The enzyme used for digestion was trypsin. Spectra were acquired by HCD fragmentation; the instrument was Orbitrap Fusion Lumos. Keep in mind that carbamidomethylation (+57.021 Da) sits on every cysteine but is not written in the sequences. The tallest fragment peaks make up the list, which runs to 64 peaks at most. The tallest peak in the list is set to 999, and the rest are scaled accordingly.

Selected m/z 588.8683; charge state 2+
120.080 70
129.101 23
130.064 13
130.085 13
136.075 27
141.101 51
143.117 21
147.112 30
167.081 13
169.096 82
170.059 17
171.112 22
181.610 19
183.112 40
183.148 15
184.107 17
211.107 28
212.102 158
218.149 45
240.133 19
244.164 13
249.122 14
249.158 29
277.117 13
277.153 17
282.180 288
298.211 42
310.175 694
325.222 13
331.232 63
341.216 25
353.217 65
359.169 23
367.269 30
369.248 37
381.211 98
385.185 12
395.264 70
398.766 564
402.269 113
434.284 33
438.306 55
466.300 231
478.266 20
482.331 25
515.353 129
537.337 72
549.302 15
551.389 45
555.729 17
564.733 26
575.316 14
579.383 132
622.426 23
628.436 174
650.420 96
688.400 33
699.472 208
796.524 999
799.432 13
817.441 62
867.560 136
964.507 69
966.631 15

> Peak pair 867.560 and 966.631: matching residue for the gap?
The separation is 99.071, consistent with valine (V) at residue mass 99.068.

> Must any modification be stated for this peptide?
Yes. What should be reported: cyclisation to pyroglutamate on the N-terminus.

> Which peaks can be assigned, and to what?
796.524 [y(8)] | 310.175 [b(3)] | 398.766 [y(8)(2+)] | 282.180 [a(3)] | 466.300 [int. PALLA] | 699.472 [y(7)] | 628.436 [y(6)] | 867.560 [y(9)] | 579.383 [int. PALLAL] | 515.353 [y(5)] | 402.269 [y(4)] | 381.211 [b(4)] | 169.096 [int. AP] | 395.264 [int. PALL] | 353.217 [a(4)] | 331.232 [y(3)] | 141.101 [int. AP-CO] | 218.149 [y(2)] | 298.211 [int. ALL] | 183.112 [a(2)] | 369.248 [int. ALLA] | 434.284 [y(9)(2+)] | 147.112 [y(1)] | 211.107 [b(2)] | 129.101 [y(1)-H2O] | 171.112 [int. VA] | 143.117 [int. VA-CO] | 478.266 [b(5)] | 240.133 [int. APA] | 966.631 [y(10)] | 549.302 [b(6)] | 130.085 [y(1)-NH3]

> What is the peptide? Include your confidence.
(-17.03)-QVVAPALLALAK, 99%

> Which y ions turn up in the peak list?
y1, y2, y3, y4, y5, y6, y7, y8, y9 and y10.